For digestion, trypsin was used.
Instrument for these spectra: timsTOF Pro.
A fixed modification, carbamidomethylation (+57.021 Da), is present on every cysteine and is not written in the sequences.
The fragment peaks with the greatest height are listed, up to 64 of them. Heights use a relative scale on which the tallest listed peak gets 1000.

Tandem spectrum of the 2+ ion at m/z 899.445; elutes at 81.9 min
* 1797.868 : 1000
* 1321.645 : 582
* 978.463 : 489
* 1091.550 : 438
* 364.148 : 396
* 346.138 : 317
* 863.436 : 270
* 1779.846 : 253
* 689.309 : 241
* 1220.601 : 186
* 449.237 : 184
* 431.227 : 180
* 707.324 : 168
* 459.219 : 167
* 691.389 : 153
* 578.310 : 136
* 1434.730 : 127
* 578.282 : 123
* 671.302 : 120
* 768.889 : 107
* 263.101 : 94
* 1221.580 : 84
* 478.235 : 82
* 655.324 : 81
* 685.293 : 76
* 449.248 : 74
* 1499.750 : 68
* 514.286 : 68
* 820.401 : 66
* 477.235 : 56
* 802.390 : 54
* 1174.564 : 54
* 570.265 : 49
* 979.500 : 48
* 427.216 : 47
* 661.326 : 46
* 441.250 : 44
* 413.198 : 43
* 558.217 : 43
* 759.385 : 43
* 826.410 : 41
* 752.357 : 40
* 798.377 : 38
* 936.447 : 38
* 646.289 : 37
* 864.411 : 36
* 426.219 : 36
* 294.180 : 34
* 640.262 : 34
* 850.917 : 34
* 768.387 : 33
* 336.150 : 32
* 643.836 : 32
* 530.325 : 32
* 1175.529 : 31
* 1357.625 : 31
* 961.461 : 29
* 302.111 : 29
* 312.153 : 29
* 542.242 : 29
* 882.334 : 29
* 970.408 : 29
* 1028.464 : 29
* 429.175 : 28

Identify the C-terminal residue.
Lysine, written K.

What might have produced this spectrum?
FDTITEIDGDLHFFK (prob. 0.99)

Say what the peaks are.
- 263.101: b2
- 294.180: y2
- 336.150: a3
- 346.138: b3-H2O
- 364.148: b3
- 441.250: y3
- 449.237: a4
- 459.219: b4-H2O
- 477.235: b4
- 578.282: b5
- 578.310: y4
- 661.326: y11(2+)
- 689.309: b6-H2O
- 691.389: y5
- 707.324: b6
- 759.385: y13-H2O(2+)
- 768.387: y13(2+)
- 802.390: b7-H2O
- 820.401: b7
- 863.436: y7
- 961.461: y8-NH3
- 978.463: y8
- 1091.550: y9
- 1220.601: y10
- 1321.645: y11
- 1357.625: b12
- 1434.730: y12
- 1797.868: precursor

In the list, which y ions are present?
y2, y3, y4, y5, y7, y8, y9, y10, y11, y12 and y13.